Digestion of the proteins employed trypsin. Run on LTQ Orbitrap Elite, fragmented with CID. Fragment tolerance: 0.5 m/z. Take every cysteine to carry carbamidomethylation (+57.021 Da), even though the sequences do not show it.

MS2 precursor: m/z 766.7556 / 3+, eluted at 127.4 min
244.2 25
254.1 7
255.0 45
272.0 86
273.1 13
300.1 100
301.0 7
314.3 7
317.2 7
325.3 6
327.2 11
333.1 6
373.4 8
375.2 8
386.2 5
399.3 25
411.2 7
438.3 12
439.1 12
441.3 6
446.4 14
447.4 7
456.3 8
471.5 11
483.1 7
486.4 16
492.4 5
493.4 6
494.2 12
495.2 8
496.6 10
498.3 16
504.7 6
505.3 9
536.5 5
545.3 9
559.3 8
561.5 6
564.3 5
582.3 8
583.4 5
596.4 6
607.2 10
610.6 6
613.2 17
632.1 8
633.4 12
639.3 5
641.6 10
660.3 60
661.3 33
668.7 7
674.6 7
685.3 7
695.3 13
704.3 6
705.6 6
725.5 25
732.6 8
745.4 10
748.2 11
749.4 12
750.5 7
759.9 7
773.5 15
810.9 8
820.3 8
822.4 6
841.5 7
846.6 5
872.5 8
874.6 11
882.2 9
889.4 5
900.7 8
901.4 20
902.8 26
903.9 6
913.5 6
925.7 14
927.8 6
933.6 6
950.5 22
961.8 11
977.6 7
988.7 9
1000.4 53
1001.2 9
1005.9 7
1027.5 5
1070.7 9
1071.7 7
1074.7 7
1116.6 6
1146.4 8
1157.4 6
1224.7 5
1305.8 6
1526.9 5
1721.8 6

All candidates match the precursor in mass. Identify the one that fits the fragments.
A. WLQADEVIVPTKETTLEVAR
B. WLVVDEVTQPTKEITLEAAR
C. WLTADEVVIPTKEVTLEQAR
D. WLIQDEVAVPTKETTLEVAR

WLVVDEVTQPTKEITLEAAR, choice B. Matching the b and y ions to the spectrum gives 5 for A, 17 for B, 5 for C and 5 for D.

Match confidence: 99%
Fragment annotation:
| m/z | ion |
|---|---|
| 272.0 | a2 |
| 300.1 | b2 |
| 317.2 | y3 |
| 399.3 | b3 |
| 446.4 | y4 |
| 498.3 | b4 |
| 559.3 | y5 |
| 613.2 | b5 |
| 660.3 | y6 |
| 661.3 | y6 13C |
| 773.5 | y7 |
| 820.3 | b14²⁺ |
| 841.5 | b7 |
| 901.4 | y16²⁺ |
| 950.5 | y17²⁺ |
| 1000.4 | y18²⁺ |
| 1070.7 | b9 |
| 1071.7 | b9 13C |